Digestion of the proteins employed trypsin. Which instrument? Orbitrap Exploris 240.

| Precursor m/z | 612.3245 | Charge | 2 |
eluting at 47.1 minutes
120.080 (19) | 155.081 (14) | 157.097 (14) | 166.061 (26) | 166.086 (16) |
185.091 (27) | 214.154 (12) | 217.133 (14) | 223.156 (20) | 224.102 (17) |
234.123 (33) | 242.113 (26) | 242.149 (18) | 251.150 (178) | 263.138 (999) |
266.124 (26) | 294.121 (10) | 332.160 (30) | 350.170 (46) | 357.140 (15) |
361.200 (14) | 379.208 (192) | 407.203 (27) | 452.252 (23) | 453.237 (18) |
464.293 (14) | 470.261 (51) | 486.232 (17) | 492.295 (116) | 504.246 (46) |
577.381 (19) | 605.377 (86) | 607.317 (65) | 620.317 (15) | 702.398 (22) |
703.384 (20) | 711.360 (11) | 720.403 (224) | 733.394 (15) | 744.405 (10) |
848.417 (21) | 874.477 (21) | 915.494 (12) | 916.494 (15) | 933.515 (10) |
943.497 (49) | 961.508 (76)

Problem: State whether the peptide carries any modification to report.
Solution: No, none to report.

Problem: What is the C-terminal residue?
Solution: Phenylalanine [F].

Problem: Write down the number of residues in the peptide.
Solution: Residues: 11.

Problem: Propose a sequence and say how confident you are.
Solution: LHQLLDPGSPF (confidence 99%)

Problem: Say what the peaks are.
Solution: imm F at 120.080, int PG at 155.081, int SP-CO at 157.097, y_1 at 166.086, int SP at 185.091, int QL-CO at 214.154, a_2 at 223.156, int PGS-H2O at 224.102, int PGS at 242.113, int QL at 242.149, b_2 at 251.150, y_2 at 263.138, int HQ at 266.124, y_3-H2O at 332.160, y_3 at 350.170, int DPGS at 357.140, b_3-H2O at 361.200, b_3 at 379.208, int QLLD at 470.261, y_5-H2O at 486.232, b_4 at 492.295, y_5 at 504.246, a_5 at 577.381, b_5 at 605.377, b_6-H2O at 702.398, b_6 at 720.403, b_8 at 874.477, a_9 at 933.515, b_9-H2O at 943.497, b_9 at 961.508

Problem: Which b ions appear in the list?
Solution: b2, b3, b4, b5, b6, b8 and b9.

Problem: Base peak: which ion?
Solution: m/z 263.138 is assigned as y_2, that is, the last 2 residues (PF), charge 1+.

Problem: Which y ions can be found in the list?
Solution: y1, y2, y3 and y5.